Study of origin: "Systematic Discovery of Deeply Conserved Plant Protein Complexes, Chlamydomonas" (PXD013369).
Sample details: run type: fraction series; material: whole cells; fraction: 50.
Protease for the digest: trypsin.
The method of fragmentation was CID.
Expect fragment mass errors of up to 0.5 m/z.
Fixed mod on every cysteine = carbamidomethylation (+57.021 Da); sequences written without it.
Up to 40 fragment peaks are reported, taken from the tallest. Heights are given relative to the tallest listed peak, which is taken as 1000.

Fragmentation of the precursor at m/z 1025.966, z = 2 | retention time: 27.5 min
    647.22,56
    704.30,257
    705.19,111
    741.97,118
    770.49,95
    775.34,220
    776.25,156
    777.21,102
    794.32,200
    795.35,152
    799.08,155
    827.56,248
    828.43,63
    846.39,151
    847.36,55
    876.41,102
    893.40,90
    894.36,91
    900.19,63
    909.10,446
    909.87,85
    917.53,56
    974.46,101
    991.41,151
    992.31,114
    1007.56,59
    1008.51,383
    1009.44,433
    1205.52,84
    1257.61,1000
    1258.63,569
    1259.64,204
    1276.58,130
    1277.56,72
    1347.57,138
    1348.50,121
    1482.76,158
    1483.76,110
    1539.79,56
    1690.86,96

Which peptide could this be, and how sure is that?
YAYGGGPQPEGGAAAGGSAAADR
Reliability: 0.99
Close rivals: none close

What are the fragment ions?
647.22 y7, 704.30 y8, 705.19 y8 isotope, 741.97 y17++, 770.49 y18++, 775.34 y9, 794.32 b8, 799.08 y19++, 827.56 y20++, 846.39 y10, 847.36 y10 isotope, 909.10 y21++, 917.53 y11, 974.46 y12, 1205.52 b13, 1257.61 y15, 1258.63 y15 isotope, 1276.58 b14, 1277.56 b14 isotope, 1347.57 b15, 1348.50 b15 isotope, 1482.76 y17, 1483.76 y17 isotope, 1539.79 y18, 1690.86 b20

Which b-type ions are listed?
b8, b13, b14, b15 and b20.